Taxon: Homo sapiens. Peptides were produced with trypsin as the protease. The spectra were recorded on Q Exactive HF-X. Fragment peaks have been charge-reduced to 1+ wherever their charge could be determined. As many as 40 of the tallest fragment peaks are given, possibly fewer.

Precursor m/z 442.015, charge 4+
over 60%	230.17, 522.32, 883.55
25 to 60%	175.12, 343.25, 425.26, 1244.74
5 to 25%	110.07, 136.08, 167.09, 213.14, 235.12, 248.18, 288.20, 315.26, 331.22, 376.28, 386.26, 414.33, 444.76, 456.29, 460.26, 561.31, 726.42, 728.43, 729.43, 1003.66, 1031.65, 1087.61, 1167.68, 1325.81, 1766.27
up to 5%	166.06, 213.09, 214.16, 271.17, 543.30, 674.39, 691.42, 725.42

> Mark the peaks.
imm. H: 110.07
y1: 175.12
y3++: 213.14
intact tag: 230.17
y2-NH3: 271.17
y2: 288.20
b1: 331.22
y3: 425.26
b2: 460.26
y4: 522.32
b3-H2O: 543.30
b3: 561.31
b4: 674.39
a5: 1003.66
b5: 1031.65

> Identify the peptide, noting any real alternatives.
[TMT6plex]-TETLK[TMT6plex]PDPHLR (secure)